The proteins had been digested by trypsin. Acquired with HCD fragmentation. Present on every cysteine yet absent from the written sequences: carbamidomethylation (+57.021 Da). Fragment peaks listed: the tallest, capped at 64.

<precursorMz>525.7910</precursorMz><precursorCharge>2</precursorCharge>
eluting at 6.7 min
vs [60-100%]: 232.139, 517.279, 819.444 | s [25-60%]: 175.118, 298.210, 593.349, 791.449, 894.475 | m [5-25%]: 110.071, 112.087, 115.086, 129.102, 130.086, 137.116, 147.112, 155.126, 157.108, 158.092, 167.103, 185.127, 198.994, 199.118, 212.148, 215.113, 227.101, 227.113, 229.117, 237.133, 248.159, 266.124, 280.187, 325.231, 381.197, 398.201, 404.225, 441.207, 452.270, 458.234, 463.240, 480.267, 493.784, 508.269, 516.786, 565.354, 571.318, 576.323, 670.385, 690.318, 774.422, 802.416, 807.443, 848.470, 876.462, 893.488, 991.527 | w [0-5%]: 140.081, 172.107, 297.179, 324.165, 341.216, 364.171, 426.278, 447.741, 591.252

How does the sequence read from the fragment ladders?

From precursor m/z 525.7910 and charge 2+, the neutral mass comes to 1049.567 Da.

y series (read from the C-terminus; start 19.018, water plus a proton):
y1 175.118: +156.100 = R
y2 232.139: +57.021 = G
y4 458.234: +226.095 = possibly E + P
y5 571.318: +113.084 = L/I
y6 670.385: +99.067 = V
y7 807.443: +137.058 = H
y8 894.475: +87.032 = S
The last y ion falls 156.10 short of MH+, which corresponds to R

b series, reading in from the N-terminus, initial value a proton (1.007):
b? 381.197: +380.190 = residues left unassigned
b? 480.267: +99.070 = V
b? 593.349: +113.082 = L/I
b? 819.444: +226.095 = possibly E + P
b? 876.462: +57.018 = G
From the final b ion to the full peptide (MH+, water subtracted): 156.10 = R

These singly charged ions give only part of the sequence: RSHVL{226.095}GR. Each L may be isoleucine.

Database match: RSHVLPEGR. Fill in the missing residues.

226.095 Da is PE, whose residues add up to 226.095.
The peptide's calculated mass is 1049.573 Da.

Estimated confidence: 0.99
Ion assignments:
y1	175.118
y2	232.139
y4	458.234
y5	571.318
y6	670.385
y7	807.443
y7^2	404.225
y8	894.475
y8^2	447.741
b3	381.197
b4	480.267
b5	593.349
b5^2	297.179
b7	819.444
b8	876.462
y1-18	157.108
y1-17	158.092
y2-17	215.113
y4-17	441.207
b2-17	227.113
b3-17	364.171
b4-17	463.240
b5-17	576.323
b7-17	802.416
a4	452.270
a5	565.354
a7	791.449
a8	848.470
prec-18^2	516.786
prec-17^2	517.279
int. PE	227.101
int. HV	237.133
int. SHV	324.165
immonium H	110.071
immonium R-17	112.087